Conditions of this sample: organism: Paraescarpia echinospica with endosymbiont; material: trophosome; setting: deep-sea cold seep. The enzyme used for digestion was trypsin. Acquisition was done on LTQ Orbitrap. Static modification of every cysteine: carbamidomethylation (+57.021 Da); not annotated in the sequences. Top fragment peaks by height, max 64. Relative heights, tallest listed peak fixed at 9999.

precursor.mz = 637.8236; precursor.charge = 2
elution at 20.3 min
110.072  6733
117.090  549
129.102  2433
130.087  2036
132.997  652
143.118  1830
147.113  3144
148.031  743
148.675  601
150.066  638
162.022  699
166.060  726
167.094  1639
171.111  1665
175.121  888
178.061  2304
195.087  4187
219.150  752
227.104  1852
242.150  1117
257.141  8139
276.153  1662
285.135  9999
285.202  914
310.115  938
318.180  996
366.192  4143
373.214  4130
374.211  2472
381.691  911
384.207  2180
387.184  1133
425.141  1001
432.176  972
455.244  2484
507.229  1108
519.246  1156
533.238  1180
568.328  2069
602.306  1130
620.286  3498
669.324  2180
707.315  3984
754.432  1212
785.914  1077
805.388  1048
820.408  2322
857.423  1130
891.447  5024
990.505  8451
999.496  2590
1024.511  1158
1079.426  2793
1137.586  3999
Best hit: HFVAISTNEEK, secure, 99%
Modifications: none; Chemical formula: C56H87N15O19; Explained intensity: 64%; Bond coverage: 9 of 10; Measured neutral mass: 1273.633 Da
Assignments: 147.113 -> y1+; 276.153 -> y2+; 519.246 -> y4+; 620.286 -> y5+; 707.315 -> y6+; 820.408 -> y7+; 891.447 -> y8+; 990.505 -> y9+; 1137.586 -> y10+; 285.135 -> b2+; 384.207 -> b3+; 455.244 -> b4+; 568.328 -> b5+; 999.496 -> b9+; 129.102 -> y1-H2O+; 130.087 -> y1-NH3+; 387.184 -> y3-H2O+; 366.192 -> b3-H2O+; 257.141 -> a2+; 318.180 -> int. FVA; 432.176 -> int. STNE; 110.072 -> imm(H)